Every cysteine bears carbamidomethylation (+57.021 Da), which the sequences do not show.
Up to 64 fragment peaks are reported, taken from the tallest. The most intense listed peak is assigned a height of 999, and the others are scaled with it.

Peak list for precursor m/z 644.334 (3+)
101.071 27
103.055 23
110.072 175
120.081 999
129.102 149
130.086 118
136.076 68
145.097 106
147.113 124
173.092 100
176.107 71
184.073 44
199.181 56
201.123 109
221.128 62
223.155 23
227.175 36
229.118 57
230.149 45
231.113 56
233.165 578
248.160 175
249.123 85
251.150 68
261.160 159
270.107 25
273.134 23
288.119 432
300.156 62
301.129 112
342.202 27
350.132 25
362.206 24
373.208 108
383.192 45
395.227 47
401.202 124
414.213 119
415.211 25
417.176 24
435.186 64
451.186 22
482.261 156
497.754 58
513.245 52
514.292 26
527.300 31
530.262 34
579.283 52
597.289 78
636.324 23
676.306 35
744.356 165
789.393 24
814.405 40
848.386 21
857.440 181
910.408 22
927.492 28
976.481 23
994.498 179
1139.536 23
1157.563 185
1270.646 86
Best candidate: IFTADIIYHLFDSFTK
Probability: 99%
Mods: none | Molecular formula: C94H135N19O25 | Intensity explained: 90% | Cleavages seen: 12 of 15 | Protein: Eukaryotic translation initiation factor 5B (NCU05270, Q7S829) | Residues: 934-949 | Organism: Neurospora crassa | Neutral mass: 1929.980 Da
Assignments:
101.071 27 ?
103.055 23 ?
110.072 175 immonium H
120.081 999 immonium F
129.102 149 y1-H2O
130.086 118 y1-NH3
136.076 68 immonium Y
145.097 106 TA-CO internal
147.113 124 y1
173.092 100 TA internal
176.107 71 ?
184.073 44 ?
199.181 56 II-CO internal
201.123 109 DI-CO internal
221.128 62 FT-CO internal
223.155 23 HL-CO internal
227.175 36 II internal
229.118 57 DI internal
230.149 45 y2-H2O
231.113 56 FT-H2O internal
233.165 578 a2
248.160 175 y2
249.123 85 FT internal
251.150 68 HL internal
261.160 159 b2
270.107 25 TAD-H2O internal
273.134 23 YH-CO internal
288.119 432 TAD internal
300.156 62 ADI internal
301.129 112 YH internal
342.202 27 DII internal
350.132 25 FDS internal
362.206 24 b3
373.208 108 ?
383.192 45 ?
395.227 47 y3
401.202 124 TADI internal
414.213 119 IYH internal
415.211 25 ?
417.176 24 ?
435.186 64 FTAD internal
451.186 22 ?
482.261 156 y4
497.754 58 y8++
513.245 52 HLFD internal
514.292 26 ?
527.300 31 IIYH internal
530.262 34 b5-H2O
579.283 52 y9++
597.289 78 y5
636.324 23 ?
676.306 35 ?
744.356 165 y6
789.393 24 ?
814.405 40 ?
848.386 21 ?
857.440 181 y7
910.408 22 ?
927.492 28 ?
976.481 23 y8-H2O
994.498 179 y8
1139.536 23 ?
1157.563 185 y9
1270.646 86 y10

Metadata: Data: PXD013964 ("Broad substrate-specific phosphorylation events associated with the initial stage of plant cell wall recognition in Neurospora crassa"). Species of origin: Neurospora crassa. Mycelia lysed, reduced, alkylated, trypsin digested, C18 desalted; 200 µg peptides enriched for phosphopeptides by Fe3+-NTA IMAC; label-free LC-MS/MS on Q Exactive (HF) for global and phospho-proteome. Conditions of this sample: strain: FGSC 2489; genotype: wild type; medium: Vogel's salts, pre-grown on 2% sucrose; treatment: glucomannodextrins; dose: 2 mM; time: 2 minute. The digesting enzyme was trypsin.